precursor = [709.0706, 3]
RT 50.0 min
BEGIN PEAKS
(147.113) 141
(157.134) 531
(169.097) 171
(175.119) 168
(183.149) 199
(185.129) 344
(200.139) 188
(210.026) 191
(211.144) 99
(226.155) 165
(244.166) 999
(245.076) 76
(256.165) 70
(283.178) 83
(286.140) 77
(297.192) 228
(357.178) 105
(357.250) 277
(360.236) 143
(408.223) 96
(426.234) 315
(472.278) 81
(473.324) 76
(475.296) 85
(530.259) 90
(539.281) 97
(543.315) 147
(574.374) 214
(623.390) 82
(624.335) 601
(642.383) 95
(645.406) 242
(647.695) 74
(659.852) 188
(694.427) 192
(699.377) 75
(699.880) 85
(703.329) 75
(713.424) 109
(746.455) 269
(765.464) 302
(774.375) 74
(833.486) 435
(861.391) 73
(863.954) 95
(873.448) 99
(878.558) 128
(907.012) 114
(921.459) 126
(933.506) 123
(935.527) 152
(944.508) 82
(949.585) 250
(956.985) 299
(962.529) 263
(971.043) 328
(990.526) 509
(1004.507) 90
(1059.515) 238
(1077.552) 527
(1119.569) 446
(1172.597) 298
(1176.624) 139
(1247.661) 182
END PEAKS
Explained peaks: 175.119 [y1 +R], 360.236 [y3 +GK], 473.324 [y4 +I], 574.374 [y5 +T], 645.406 [y6 +A], 746.455 [y7 +T], 833.486 [y8 +S], 962.529 [y9 +E], 1077.552 [y10 +D], 539.281 [y10++], 1176.624 [y11 +V], 1247.661 [y12 +A], 624.335 [y12++], 907.012 [y18++], 935.527 [y19++ +G], 971.043 [y20++ +A], 647.695 [y20+++], 185.129 [b2 +AI], 256.165 [b3 +A], 765.464 [b9], 949.585 [b11 +LA], 475.296 [b11++], 157.134 [a2], 245.076 [DE internal], 283.178 [PGK internal], 286.140 [AVD internal]
Matches:
1. AIAGPGKGILAVDESTATIGKR (99%)
Modified residues: none
Calculated monoisotopic mass: 2124.1903 Da
Mass error: -0.1 ppm
Intensity explained: 45%
Backbone bonds with an ion: 15 of 21
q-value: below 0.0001
Protein match: Fructose-bisphosphate aldolase (FBA1, D7FNZ9)
Location: 56-77
Protein's organism: Ectocarpus siliculosus
Order taken from the database: A1-I2, P5-I9, G20-K21

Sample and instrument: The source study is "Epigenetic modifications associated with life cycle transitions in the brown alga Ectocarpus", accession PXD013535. In terms of species, the sample is from Ectocarpus siliculosus. Sample conditions: strain: Ec32; material: histones from isolated nuclei; extract: acid-extracted histones, SDS-PAGE gel band, protease digest. Digestion: trypsin. Fragmentation by HCD; spectra measured on Q Exactive HF-X.